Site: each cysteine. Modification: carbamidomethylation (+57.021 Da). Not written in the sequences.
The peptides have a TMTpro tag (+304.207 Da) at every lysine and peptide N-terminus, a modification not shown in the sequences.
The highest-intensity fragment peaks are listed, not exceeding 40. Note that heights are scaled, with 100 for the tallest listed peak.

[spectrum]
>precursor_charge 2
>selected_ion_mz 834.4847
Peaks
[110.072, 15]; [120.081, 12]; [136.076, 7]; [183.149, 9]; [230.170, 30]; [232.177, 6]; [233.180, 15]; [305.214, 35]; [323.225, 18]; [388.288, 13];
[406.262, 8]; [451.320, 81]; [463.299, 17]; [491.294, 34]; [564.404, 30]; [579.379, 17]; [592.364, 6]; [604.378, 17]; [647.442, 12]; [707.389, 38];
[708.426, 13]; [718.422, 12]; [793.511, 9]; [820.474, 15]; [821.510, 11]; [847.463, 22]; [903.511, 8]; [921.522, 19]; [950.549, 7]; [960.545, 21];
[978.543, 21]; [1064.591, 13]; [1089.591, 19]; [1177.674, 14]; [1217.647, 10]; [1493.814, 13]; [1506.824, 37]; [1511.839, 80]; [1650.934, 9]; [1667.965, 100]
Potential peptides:
1. WLNELEQK	0.99
Modifications: only the fixed ones | Theoretical neutral mass: 1666.9540 Da | Precursor mass error: +0.5 ppm | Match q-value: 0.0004 | Protein: Dystrophin-like (LOC103062955, A0A9F5MVI1) | Protein positions: 1159-1166 | Organism: Python bivittatus
Fragment matches: [(451.320, "y1"), (579.379, "y2"), (708.426, "y3"), (821.510, "y4"), (950.549, "y5"), (1064.591, "y6"), (1177.674, "y7"), (491.294, "b1"), (604.378, "b2"), (718.422, "b3"), (847.463, "b4"), (960.545, "b5"), (1089.591, "b6"), (1217.647, "b7"), (463.299, "a1"), (1667.965, "prec"), (305.214, "whole tag")]

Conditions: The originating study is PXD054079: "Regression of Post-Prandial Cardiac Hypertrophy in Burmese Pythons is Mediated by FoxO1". The sample under study is from Python bivittatus. The sample: material: heart ventricle tissue; mixed: pooled feeding timepoints (TMT multiplex). Peptides were produced with trypsin as the protease. Instrument for these spectra: Q Exactive HF-X. Processing: isotope clusters collapsed and converted to charge 1; other peaks left as measured.